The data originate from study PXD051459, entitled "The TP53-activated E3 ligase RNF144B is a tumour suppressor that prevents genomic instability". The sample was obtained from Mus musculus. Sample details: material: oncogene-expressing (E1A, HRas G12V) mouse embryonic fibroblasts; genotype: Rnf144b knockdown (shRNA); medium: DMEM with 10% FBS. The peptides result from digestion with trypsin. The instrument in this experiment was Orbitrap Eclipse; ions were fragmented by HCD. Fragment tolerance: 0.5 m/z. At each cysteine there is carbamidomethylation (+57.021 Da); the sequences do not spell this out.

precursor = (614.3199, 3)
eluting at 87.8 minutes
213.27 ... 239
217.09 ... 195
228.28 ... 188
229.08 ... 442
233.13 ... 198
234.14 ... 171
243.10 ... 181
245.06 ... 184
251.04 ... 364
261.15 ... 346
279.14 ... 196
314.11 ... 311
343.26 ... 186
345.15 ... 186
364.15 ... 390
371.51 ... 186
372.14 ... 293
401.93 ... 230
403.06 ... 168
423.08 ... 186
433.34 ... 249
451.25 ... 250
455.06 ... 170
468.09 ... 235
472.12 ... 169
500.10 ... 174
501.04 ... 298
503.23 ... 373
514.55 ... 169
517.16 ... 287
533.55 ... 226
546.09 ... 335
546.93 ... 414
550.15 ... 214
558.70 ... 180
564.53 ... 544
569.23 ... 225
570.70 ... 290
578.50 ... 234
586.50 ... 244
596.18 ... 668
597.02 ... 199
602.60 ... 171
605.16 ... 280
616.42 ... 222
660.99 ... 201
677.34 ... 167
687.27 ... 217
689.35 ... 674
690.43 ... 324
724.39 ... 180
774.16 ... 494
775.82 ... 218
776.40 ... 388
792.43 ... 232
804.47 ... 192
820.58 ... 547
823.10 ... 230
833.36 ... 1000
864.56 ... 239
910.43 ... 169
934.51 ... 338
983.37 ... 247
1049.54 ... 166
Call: IHLSILDDTGSWLENK
Assignment confidence: near certain, 99%
Calculated monoisotopic mass: 1839.9367 Da
Precursor mass error: +0.6 ppm
Matched intensity: 37%
Cleavages seen: 12 of 15
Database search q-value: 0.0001
Taxon: Mus musculus
Measured neutral mass: 1839.938 Da
What each peak is: 261.15 is y2; 503.23 is y4; 689.35 is y5; 345.15 is y5++; 776.40 is y6; 833.36 is y7; 934.51 is y8; 1049.54 is y9; 864.56 is y15++; 251.04 is b2; 364.15 is b3; 451.25 is b4; 677.34 is b6; 792.43 is b7; 533.55 is b10++; 243.10 is y2-H2O; 372.14 is y3-H2O; 233.13 is b2-H2O; 660.99 is b12-H2O++; 690.43 is y5 M+1